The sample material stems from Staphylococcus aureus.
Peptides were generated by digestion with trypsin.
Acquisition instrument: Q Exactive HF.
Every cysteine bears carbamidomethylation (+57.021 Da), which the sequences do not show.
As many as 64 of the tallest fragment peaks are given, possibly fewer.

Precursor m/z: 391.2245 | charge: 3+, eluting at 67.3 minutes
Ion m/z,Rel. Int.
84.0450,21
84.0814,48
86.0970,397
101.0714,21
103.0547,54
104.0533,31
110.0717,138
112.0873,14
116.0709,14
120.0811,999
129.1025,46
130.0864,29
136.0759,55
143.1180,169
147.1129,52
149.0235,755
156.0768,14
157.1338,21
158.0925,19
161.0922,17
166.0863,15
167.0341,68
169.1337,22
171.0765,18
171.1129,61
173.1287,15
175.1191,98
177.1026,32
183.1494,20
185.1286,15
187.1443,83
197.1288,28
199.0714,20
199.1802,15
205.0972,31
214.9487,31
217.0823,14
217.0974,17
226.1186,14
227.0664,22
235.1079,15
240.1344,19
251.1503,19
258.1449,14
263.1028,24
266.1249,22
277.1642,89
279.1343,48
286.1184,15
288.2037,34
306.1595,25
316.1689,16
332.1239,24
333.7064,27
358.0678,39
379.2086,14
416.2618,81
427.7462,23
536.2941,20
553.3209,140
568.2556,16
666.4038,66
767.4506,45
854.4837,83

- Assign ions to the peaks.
  y1+ +R = 175.1191; y2+ +L = 288.2037; y3+ +Q = 416.2618; y4+ +H = 553.3209; y4++ = 277.1642; y5+ +L = 666.4038; y5++ = 333.7064; y6+ +T = 767.4506; y7+ +S = 854.4837; y7++ = 427.7462; b2+ +FG = 205.0972; y1-NH3+ = 158.0925; y4-NH3+ = 536.2941; a2+ = 177.1026; internal GL-CO = 143.1180; internal GL = 171.1129; internal GLS-H2O = 240.1344; internal LH = 251.1503; internal GLS = 258.1449; internal HQ = 266.1249; internal LHQ = 379.2086; imm(Q-NH3) = 84.0450; imm(L/I) = 86.0970; imm(Q) = 101.0714; imm(H) = 110.0717; imm(R-NH3) = 112.0873; imm(F) = 120.0811

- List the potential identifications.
  FGLSTLHQLR - almost certain, 99%

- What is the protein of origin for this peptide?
  ATP-dependent DNA helicase RecG (recG, P64324), residues 564 to 573.